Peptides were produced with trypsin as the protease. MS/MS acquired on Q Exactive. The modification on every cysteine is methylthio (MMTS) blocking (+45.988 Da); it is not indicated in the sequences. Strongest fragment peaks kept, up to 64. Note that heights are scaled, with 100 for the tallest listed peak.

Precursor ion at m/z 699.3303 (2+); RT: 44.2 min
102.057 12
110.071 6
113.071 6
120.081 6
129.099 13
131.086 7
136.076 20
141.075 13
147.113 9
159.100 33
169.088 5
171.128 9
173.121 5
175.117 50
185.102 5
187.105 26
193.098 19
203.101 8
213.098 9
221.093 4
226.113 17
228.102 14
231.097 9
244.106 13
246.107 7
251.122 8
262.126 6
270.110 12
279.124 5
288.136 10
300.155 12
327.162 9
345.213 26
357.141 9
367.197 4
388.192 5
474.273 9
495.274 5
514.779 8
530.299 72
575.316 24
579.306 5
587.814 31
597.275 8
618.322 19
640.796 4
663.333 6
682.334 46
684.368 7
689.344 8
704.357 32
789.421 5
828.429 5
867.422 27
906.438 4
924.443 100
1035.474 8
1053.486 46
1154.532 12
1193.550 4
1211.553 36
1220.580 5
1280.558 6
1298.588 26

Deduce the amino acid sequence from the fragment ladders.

Precursor m/z = 699.3303, charge = 2+, neutral mass = 1396.646 Da.

The y series is read from the C-terminus and starts from water plus a proton (19.018):
y1 175.117: +156.099 = R
y 575.316: +400.199 = a gap of unknown composition
y 704.357: +129.041 = E
y 867.422: +163.065 = Y
y 924.443: +57.021 = G
y 1053.486: +129.043 = E
y 1154.532: +101.046 = T
y 1211.553: +57.021 = G
y 1298.588: +87.035 = S
End of the y ladder to MH+: 99.07 = V

Partial sequence: VSGTEGYE{400.199}R.

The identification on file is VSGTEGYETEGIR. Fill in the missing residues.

400.199 = TEGI (calculated 400.196)
Whole peptide: calculated 1396.647 Da, measured 1396.646.

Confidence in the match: 99%
Ion assignments:
y1 175.117
y5 575.316
y6 704.357
y7 867.422
y8 924.443
y9 1053.486
y10 1154.532
y11 1211.553
y12 1298.588
b2 187.105
y8-H2O 906.438
y9-H2O 1035.474
y11-H2O 1193.550
y11-H2O++ 597.275
y12-H2O++ 640.796
internal GY-CO 193.098
internal TE-CO 203.101
internal GY 221.093
internal TE 231.097
internal SGT 246.107
internal EGI 300.155
Imm-Y 136.076